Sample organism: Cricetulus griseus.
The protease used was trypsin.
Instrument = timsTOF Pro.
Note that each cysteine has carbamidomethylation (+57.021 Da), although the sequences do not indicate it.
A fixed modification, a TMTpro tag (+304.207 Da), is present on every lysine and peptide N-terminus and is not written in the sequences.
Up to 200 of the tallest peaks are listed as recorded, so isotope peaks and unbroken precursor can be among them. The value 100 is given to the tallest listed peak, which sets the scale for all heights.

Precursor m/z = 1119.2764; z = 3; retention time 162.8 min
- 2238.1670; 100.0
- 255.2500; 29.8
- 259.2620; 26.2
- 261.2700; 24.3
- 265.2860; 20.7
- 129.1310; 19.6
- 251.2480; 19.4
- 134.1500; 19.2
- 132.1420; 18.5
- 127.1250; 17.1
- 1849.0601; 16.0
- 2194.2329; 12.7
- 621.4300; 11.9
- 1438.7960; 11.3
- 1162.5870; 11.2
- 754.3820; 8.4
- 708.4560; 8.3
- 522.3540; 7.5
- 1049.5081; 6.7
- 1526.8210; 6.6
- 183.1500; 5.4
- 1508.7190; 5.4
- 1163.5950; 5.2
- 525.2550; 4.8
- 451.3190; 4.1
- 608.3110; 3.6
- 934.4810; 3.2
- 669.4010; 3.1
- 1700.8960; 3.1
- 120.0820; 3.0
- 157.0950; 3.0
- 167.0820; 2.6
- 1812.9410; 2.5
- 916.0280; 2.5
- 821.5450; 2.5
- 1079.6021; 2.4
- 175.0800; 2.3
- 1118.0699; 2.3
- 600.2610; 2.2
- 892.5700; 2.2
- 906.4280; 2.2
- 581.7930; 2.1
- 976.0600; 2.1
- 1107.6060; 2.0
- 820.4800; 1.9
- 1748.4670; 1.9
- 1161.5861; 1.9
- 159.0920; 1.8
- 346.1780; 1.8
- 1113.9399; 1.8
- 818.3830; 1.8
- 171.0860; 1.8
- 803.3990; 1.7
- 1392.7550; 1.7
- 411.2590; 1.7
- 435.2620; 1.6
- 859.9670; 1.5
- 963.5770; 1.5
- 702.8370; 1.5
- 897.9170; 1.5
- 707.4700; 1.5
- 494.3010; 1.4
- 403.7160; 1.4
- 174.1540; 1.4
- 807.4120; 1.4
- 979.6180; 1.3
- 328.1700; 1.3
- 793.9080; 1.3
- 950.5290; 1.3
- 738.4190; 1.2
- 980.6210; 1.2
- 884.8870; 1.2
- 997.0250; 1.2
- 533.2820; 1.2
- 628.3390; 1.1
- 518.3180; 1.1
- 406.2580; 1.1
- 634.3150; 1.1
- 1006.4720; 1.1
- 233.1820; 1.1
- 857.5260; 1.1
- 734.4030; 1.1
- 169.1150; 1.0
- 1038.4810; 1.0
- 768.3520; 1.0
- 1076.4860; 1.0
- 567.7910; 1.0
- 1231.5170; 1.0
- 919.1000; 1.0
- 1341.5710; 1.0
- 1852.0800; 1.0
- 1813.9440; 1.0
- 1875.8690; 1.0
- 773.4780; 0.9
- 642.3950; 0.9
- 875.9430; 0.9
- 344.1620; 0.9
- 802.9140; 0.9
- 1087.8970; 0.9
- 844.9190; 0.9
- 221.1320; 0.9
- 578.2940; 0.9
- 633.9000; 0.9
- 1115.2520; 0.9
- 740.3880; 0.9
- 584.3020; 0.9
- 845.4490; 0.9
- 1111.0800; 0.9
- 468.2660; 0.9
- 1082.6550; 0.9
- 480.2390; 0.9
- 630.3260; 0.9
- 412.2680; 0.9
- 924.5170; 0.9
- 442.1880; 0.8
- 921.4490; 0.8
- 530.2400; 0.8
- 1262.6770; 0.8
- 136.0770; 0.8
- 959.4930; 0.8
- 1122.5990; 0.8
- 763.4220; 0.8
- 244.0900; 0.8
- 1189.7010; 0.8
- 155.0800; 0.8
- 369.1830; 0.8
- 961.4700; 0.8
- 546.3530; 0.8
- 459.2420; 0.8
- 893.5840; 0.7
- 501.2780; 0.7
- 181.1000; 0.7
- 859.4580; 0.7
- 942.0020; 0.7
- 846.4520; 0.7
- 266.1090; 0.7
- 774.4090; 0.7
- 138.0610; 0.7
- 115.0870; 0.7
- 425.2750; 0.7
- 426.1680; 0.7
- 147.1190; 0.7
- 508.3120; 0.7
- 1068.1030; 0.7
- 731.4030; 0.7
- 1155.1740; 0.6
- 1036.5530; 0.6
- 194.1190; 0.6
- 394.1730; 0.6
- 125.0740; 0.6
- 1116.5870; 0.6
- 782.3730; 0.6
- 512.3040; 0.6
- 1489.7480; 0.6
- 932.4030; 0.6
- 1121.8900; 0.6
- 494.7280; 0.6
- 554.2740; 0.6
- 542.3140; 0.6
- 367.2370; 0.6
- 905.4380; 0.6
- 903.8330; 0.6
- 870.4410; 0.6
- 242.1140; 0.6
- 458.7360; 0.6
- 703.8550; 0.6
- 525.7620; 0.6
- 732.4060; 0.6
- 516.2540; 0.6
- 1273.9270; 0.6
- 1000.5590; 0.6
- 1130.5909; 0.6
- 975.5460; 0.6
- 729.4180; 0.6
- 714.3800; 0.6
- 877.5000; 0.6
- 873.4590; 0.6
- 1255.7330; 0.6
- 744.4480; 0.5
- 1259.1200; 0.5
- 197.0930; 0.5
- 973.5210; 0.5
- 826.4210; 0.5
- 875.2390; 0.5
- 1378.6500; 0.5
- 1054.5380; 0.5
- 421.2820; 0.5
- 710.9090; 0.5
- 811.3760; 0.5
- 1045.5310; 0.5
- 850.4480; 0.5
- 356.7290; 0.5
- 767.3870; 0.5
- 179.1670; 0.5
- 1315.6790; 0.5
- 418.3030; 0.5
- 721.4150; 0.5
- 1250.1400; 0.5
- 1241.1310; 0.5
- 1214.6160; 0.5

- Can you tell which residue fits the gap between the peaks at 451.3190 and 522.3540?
  The separation is 71.0350, consistent with alanine (A) at residue mass 71.0371.

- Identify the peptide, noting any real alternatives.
  TSDPTQDLPFTPLLSPSSSTSALSVAK 99%

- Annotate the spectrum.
  - imm F, 120.0820
- reporter, 127.1250
- reporter, 129.1310
- reporter, 132.1420
- reporter, 134.1500
- int(PFT), 346.1780
- b1, 406.2580
- int(PLLS), 411.2590
- int(TPLL), 425.2750
- y1, 451.3190
- int(PLLSP), 508.3120
- y2, 522.3540
- b3, 608.3110
- y3, 621.4300
- y4, 708.4560
- y12-H2O^2, 710.9090
- y13^2, 763.4220
- y5, 821.5450
- y6, 892.5700
- y16-H2O^2, 916.0280
- b6, 934.4810
- y17^2, 975.5460
- y7, 979.6180
- y7 13C, 980.6210
- b7, 1049.5081
- b8, 1162.5870
- b8 13C, 1163.5950
- y12, 1438.7960
- b11-H2O, 1489.7480
- b13-NH3, 1700.8960
- b14-H2O, 1812.9410
- b14-H2O 13C, 1813.9440
- y16, 1849.0601
- y19, 2194.2329

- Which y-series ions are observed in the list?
  y1, y2, y3, y4, y5, y6, y7, y12, y13, y16, y17 and y19.

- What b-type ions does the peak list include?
  b1, b3, b6, b7 and b8.

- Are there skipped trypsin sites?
  Zero.

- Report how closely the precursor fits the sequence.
  Calc. m/z 1119.2758, error +0.5 ppm.